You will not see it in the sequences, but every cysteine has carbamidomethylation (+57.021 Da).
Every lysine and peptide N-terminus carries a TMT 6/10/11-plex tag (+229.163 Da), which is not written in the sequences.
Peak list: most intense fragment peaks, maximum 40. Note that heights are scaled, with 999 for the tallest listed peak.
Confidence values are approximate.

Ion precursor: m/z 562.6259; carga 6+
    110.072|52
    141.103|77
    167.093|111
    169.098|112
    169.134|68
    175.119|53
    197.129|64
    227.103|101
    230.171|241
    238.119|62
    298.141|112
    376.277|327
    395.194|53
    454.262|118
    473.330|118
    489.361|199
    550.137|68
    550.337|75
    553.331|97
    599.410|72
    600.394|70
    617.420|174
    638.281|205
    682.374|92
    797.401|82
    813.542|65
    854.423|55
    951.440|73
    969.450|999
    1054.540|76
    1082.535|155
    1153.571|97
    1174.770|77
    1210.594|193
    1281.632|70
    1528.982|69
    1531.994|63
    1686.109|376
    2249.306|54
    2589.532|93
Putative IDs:
#1 SHVEDGDIAGAPASSPEAPPAEQDPVQLK - 0.99
Molecular formula: C140[13C]8H234N36[15N]2O51
From protein: Ribosome-binding protein 1 (RRBP1, Q9P2E9)
Protein positions: 1263-1291
Observed mass: 3369.712 Da
Fragment annotation: 376.277 -> y1, 489.361 -> y2, 617.420 -> y3, 813.542 -> y5, 454.262 -> b2, 553.331 -> b3, 682.374 -> b4, 797.401 -> b5, 854.423 -> b6, 969.450 -> b7, 1082.535 -> b8, 1153.571 -> b9, 1210.594 -> b10, 1281.632 -> b11, 599.410 -> y3-H2O, 600.394 -> y3-NH3, 951.440 -> b7-H2O, 1054.540 -> a8, 141.103 -> internal-AP-CO, 169.098 -> internal-AP, 169.134 -> internal-PV-CO, 197.129 -> internal-PV, 227.103 -> internal-PE, 298.141 -> internal-PEA, 395.194 -> internal-PEAP, 638.281 -> internal-PPAEQD, 110.072 -> imm H, 230.171 -> intact tag

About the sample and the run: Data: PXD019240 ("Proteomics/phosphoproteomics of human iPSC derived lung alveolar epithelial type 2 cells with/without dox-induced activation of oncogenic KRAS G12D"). Biological source: Homo sapiens. Sample conditions: strain: iPSC line with NKX2-1 GFP and SFTPC tdTomato reporters; material: iPSC-derived alveolar epithelial type 2 cells; genotype: doxycycline-inducible KRAS G12D in AAVS1; extract: whole proteome; tmt mix: doxycycline vs vehicle. Peptides were generated by digestion with trypsin. Recorded on Q Exactive HF-X. Note that fragments of known charge are reported as if singly charged.